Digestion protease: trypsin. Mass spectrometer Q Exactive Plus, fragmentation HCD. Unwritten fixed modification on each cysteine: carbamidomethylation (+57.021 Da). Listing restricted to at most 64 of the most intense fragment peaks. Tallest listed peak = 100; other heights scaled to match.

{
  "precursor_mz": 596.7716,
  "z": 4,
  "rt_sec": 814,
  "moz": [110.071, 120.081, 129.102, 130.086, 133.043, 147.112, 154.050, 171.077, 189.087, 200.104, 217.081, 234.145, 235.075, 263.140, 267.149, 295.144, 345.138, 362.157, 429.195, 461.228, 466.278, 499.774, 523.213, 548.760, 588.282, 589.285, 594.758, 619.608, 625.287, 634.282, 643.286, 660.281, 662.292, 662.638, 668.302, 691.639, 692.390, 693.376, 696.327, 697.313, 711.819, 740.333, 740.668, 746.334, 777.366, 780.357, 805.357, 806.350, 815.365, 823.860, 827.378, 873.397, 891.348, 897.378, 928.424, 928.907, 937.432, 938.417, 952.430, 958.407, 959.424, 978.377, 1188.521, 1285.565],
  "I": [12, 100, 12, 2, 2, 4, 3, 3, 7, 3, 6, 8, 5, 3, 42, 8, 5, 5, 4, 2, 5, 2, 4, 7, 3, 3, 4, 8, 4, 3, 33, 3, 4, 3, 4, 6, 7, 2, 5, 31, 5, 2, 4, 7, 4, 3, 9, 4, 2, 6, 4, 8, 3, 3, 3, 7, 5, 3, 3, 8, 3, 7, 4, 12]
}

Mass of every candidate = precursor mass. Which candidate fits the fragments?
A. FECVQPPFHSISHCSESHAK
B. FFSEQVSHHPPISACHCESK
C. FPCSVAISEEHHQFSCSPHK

B, that is, FFSEQVSHHPPISACHCESK.

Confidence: near certain, 99%
Peaks accounted for: {"147.11": "y1", "234.15": "y2", "523.21": "y4", "660.28": "y5", "891.35": "y7", "978.38": "y8", "1188.52": "y10", "594.76": "y10++", "1285.57": "y11", "643.29": "y11++", "429.20": "y11+++", "711.82": "y12++", "780.36": "y13++", "823.86": "y14++", "873.40": "y15++", "937.43": "y16++", "625.29": "y16+++", "668.30": "y17+++", "697.31": "y18+++", "746.33": "y19+++", "295.14": "b2", "129.10": "y1-H2O", "130.09": "y1-NH3", "634.28": "y11-H2O++", "928.42": "y16-H2O++", "928.91": "y16-NH3++", "267.15": "a2", "189.09": "int. SE-CO", "217.08": "int. SE", "345.14": "int. SEQ", "362.16": "int. SHH", "461.23": "int. VSHH", "110.07": "H immonium", "120.08": "F immonium", "133.04": "C(cam) immonium"}